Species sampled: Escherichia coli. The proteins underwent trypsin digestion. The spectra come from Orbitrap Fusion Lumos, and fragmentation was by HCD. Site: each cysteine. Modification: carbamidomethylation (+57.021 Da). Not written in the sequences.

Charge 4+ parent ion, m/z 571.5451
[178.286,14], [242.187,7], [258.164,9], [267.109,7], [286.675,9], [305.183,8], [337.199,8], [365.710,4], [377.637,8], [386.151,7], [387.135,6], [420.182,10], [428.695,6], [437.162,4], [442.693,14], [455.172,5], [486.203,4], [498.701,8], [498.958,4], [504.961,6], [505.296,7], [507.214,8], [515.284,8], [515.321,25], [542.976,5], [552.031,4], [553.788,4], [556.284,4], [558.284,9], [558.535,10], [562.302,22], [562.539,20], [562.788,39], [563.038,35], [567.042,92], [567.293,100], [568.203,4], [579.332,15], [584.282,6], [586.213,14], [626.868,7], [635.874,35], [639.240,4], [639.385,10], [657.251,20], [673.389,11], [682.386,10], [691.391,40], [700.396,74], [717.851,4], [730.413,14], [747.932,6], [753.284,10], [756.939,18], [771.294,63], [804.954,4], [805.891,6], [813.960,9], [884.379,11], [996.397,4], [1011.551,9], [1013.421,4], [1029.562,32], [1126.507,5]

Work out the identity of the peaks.
y3 +TGK	305.183
y5 +PL	515.321
y5²⁺	258.164
y6²⁺ +G	286.675
y7 +T	673.389
y7²⁺	337.199
y8 +G	730.413
y8²⁺	365.710
y11 +PTT	1029.562
y11²⁺	515.284
y12²⁺ +K	579.332
y13²⁺ +I	635.874
y14²⁺ +E	700.396
y15²⁺ +I	756.939
y15³⁺	504.961
y16²⁺ +N	813.960
y16³⁺	542.976
b2 +EH	267.109
b4 +GM	455.172
b5 +M	586.213
b6 +A	657.251
b7 +N	771.294
b7²⁺	386.151
b8 +I	884.379
b8²⁺	442.693
b9 +E	1013.421
b9²⁺	507.214
b10 +I	1126.507
b15²⁺	805.891
y11-H2O	1011.551
y13-H2O²⁺	626.868
y14-H2O²⁺	691.391
y15-H2O²⁺	747.932
y16-H2O²⁺	804.954
b4-H2O	437.162
b5-H2O	568.203
b6-H2O	639.240
b7-H2O	753.284
b7-NH3²⁺	377.637
b9-NH3	996.397
b9-NH3²⁺	498.701
b13-H2O²⁺	717.851
prec-H2O⁴⁺	567.042
prec-NH3⁴⁺	567.293
internal IK	242.187
y15³⁺ isotope	505.296

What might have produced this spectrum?
EHGMMANIEIKPTTGTGPLTGK
Estimated confidence: near certain, 99%